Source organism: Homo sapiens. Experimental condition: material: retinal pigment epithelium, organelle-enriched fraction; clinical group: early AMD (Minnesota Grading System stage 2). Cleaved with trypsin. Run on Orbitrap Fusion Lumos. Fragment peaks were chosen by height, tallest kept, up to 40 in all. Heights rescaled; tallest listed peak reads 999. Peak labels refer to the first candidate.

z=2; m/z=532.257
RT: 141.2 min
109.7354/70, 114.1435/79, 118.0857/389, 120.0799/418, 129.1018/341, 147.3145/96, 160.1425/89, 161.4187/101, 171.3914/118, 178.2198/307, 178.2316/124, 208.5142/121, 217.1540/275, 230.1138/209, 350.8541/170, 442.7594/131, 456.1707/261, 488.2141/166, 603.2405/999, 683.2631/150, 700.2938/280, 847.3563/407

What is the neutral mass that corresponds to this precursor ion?
1062.499 Da [(m/z − 1.00728) × 2].

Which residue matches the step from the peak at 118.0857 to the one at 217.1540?
The interval measures 99.0683 and matches valine (V), residue mass 99.0684.

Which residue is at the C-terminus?
Valine, V.

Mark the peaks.
* 603.2405 = b5
* 120.0799 = imm. F
* 847.3563 = b7
* 118.0857 = y1
* 700.2938 = b6
* 217.1540 = y2
* 456.1707 = b4
* 488.2141 = PENF internal
* 683.2631 = b6-NH3

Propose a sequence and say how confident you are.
{"DPENFPFVV": "99%"}

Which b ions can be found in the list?
b4, b5, b6 and b7.

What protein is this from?
Ras-related protein Rab-7a (RAB7A, P51149), residues 114 to 122.